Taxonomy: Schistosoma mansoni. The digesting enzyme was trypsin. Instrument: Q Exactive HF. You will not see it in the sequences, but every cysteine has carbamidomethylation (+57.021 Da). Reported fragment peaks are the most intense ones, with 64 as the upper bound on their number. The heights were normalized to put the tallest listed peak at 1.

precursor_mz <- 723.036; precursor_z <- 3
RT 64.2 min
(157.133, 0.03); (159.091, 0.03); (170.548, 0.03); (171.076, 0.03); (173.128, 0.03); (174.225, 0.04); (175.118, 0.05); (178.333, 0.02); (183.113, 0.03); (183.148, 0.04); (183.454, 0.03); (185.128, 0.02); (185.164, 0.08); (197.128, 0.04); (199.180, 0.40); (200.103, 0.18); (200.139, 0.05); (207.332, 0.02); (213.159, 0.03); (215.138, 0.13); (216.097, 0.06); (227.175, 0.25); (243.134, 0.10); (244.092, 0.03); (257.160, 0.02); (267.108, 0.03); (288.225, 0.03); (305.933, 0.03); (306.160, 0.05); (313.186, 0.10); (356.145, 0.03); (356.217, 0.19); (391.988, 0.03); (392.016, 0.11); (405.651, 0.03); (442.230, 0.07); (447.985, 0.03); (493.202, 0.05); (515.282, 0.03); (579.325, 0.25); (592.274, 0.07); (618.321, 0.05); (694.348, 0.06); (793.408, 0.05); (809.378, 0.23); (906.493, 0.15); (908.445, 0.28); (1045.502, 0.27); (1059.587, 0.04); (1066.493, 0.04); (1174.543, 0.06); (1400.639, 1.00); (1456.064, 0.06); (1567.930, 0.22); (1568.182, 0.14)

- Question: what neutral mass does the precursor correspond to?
  From (m/z − 1.00728) × 3 we get 2166.086 Da.

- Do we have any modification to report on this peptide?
  None to report.

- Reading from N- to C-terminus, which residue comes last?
  It is arginine (R).

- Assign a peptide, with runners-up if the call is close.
  LLELAQVPEEHVDDFASVR (confidence 99%)

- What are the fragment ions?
  1400.639: y12
199.180: a2
908.445: y8
1045.502: y9
579.325: y5
227.175: b2
809.378: y7
356.217: b3
200.103: int AQ
215.138: int LE-CO
243.134: int LE
313.186: int LAQ
592.274: int PEEHV
442.230: int ELAQ
694.348: y6
1174.543: y10
175.118: y1
493.202: int PEEH
197.128: int VP
356.145: int PEE
267.108: int EH
157.133: int LA-CO
185.128: int LA
257.160: y2-NH3

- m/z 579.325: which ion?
  What appears at m/z 579.325 is y5, namely the last 5 residues (FASVR), charge 1+.

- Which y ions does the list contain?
  y1, y5, y6, y7, y8, y9, y10 and y12.